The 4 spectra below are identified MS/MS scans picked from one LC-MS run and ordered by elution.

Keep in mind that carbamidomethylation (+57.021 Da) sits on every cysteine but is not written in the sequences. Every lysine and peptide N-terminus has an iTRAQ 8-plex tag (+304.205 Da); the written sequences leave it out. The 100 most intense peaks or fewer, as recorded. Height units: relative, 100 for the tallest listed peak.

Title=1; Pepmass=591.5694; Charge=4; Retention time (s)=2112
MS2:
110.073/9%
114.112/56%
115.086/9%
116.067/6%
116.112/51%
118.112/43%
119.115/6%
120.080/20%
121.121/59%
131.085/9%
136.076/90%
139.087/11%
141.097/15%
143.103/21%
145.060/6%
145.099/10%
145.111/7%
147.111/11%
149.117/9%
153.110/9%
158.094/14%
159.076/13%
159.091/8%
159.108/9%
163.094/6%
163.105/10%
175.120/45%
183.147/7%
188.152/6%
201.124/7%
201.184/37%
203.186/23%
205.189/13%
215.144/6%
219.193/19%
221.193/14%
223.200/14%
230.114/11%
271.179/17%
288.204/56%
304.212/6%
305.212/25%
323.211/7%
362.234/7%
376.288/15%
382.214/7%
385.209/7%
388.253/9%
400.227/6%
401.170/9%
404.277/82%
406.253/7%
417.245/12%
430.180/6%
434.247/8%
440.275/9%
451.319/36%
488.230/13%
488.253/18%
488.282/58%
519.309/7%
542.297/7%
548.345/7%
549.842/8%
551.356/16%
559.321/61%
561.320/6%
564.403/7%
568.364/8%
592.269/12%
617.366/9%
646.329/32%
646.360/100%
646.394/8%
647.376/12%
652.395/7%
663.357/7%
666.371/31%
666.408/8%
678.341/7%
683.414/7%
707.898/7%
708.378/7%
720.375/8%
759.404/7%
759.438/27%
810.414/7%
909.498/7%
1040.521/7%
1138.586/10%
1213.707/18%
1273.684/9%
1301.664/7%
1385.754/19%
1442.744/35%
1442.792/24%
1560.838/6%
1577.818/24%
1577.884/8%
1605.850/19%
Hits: {"VFDKDGNGYISAAELR": "99%"}
Interpreted peaks: 175.120 y1; 288.204 y2; 417.245 y3; 488.282 y4; 559.321 y5; 646.360 y6; 759.438 y7; 404.277 b1; 551.356 b2; 666.371 b3; 549.842 b4++; 1213.707 b5; 158.094 y1-NH3; 271.179 y2-NH3; 400.227 y3-NH3; 542.297 y5-NH3; 376.288 a1; 159.076 SA internal; 201.124 IS internal; 230.114 SAA internal; 385.209 AAEL internal; 136.076 immonium Y; 305.212 whole tag; 114.112 tag reporter; 116.112 tag reporter; 118.112 tag reporter; 119.115 tag reporter; 121.121 tag reporter

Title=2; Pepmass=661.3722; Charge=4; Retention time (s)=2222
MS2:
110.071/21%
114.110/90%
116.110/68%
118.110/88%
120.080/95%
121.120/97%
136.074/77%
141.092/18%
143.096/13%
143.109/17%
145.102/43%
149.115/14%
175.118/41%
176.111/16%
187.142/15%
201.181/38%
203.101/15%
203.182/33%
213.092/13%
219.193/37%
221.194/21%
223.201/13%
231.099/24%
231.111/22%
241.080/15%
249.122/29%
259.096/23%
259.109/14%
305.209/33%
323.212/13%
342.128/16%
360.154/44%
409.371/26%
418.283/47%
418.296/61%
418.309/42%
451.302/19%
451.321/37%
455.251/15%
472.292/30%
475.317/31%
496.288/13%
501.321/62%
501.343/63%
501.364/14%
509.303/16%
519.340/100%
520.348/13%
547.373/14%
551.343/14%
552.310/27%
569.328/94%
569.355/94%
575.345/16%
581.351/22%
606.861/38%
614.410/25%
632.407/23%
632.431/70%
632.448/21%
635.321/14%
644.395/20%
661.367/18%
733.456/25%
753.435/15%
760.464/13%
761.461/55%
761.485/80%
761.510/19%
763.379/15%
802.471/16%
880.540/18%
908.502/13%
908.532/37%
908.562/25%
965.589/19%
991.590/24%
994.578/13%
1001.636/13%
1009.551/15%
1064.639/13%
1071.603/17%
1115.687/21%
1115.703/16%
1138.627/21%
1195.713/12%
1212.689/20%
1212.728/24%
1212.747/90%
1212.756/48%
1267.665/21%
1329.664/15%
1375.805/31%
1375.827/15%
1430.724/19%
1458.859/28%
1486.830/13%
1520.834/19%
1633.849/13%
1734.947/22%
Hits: {"LTIEFTEEYPNKPPTVR": "99%"}
Interpreted peaks: 175.118 y1; 472.292 y4; 569.328 y5; 1001.636 y6; 501.321 y6++; 1115.687 y7; 1212.728 y8; 606.861 y8++; 1375.805 y9; 1633.849 y11; 1734.947 y12; 418.296 b1; 519.340 b2; 632.431 b3; 761.461 b4; 908.532 b5; 1138.627 b7; 1267.665 b8; 1430.724 b9; 455.251 y4-NH3; 552.310 y5-NH3; 1195.713 y8-NH3; 1486.830 y10-H2O; 614.410 b3-H2O; 991.590 b6-H2O; 880.540 a5; 661.367 parent++++; 644.395 PNK internal; 136.074 immonium Y; 305.209 whole tag; 114.110 tag reporter; 116.110 tag reporter; 118.110 tag reporter; 121.120 tag reporter; 520.348 b2 13C

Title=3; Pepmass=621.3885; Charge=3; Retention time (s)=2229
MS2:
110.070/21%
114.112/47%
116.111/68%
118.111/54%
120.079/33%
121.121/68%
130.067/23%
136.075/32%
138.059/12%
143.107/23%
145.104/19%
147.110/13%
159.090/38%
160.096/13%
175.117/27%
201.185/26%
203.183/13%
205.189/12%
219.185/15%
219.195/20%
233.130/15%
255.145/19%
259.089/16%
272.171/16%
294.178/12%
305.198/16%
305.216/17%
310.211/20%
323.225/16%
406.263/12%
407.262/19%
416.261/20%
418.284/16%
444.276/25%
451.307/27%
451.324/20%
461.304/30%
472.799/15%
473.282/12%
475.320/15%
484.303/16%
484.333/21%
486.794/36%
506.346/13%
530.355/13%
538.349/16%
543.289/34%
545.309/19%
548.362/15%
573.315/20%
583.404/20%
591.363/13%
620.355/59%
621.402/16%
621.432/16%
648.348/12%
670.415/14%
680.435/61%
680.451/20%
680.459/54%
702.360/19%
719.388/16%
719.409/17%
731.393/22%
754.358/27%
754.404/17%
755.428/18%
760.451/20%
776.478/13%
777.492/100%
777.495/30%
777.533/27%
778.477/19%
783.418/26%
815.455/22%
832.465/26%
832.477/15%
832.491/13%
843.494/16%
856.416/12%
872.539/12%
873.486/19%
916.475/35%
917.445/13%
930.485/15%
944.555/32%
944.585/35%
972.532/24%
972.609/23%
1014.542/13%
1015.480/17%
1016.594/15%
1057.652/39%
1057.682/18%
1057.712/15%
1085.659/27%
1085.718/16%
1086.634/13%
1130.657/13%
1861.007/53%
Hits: {"RVESPVLPPVLVPR": "90%"}
Interpreted peaks: 175.117 y1; 272.171 y2; 484.333 y4; 583.404 y5; 680.451 y6; 777.495 y7; 486.794 b6++; 1085.659 b7; 255.145 y2-NH3; 972.609 y9-NH3; 114.112 tag reporter; 116.111 tag reporter; 118.111 tag reporter; 121.121 tag reporter

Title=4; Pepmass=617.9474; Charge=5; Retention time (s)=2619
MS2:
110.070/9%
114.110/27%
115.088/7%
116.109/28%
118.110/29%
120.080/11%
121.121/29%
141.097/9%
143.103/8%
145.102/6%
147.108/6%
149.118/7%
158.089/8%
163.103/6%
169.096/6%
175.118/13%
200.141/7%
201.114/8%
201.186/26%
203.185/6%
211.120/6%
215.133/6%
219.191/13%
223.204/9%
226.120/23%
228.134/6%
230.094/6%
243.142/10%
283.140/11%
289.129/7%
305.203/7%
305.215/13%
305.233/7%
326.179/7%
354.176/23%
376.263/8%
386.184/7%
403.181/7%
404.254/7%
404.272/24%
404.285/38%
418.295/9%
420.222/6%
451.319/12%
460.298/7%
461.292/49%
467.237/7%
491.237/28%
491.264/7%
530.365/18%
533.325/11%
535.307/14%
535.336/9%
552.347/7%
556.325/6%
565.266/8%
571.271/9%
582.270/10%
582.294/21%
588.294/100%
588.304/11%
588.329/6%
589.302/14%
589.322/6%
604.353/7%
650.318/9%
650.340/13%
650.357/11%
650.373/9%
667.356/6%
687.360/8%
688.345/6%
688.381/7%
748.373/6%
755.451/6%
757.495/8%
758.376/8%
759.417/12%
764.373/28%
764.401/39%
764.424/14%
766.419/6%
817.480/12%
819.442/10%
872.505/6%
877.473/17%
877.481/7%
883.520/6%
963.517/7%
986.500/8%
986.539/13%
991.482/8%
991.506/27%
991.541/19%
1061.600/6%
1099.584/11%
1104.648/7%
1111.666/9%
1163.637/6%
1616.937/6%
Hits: {"VMDNLNLPKPQQIDIAVPANMR": "99%"}
Interpreted peaks: 175.118 y1; 491.237 y4; 588.294 y5; 687.360 y6; 986.500 y9; 1099.584 y10; 991.541 y15++; 404.285 b1; 650.340 b3; 764.401 b4; 877.473 b5; 991.506 b6; 817.480 b9++; 158.089 y1-NH3; 289.129 y2-NH3; 403.181 y3-NH3; 571.271 y5-NH3; 1616.937 b9-NH3; 963.517 a6; 283.140 PAN internal; 354.176 PQQ internal; 114.110 tag reporter; 116.109 tag reporter; 118.110 tag reporter; 121.121 tag reporter; 589.302 y5 13C

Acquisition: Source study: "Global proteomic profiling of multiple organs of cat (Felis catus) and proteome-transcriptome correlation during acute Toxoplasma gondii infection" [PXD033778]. Taxon: Felis catus. Experimental condition: time: 7 days post-infection. The peptides come from proteins digested with trypsin. Acquisition instrument: TripleTOF 5600.